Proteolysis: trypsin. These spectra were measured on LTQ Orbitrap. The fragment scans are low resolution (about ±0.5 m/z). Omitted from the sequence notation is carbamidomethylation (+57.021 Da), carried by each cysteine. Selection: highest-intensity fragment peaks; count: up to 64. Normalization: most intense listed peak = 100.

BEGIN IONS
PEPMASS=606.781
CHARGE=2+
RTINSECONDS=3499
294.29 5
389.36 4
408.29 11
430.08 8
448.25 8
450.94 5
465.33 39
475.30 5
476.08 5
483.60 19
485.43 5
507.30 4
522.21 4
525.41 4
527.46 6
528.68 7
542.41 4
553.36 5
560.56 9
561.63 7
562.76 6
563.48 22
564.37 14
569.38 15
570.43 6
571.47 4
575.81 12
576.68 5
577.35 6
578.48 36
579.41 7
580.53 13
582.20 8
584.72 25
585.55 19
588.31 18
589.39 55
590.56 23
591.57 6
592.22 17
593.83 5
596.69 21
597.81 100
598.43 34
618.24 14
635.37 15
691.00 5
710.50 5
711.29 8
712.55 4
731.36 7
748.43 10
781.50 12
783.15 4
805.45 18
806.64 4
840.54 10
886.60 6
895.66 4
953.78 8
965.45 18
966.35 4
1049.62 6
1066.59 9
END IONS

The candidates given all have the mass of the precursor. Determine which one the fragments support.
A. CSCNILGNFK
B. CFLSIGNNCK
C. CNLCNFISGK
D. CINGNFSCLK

Chosen: A (CSCNILGNFK). In terms of matched b and y ions, the counts are 12 for A, 2 for B, 1 for C and 3 for D.

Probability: 0.99
Interpreted peaks:
y2 294.29
y3 or b3 408.29
y4-NH3 448.25
y4 465.33
y8++ 483.60
b4 522.21
y5 578.48
y5 13C 579.41
precursor-H2O++ 597.81
b5-NH3 618.24
b5 635.37
b6-NH3 731.36
b6 748.43
b7 805.45
b7 13C 806.64
y8 965.45
y8 13C 966.35
b9 1066.59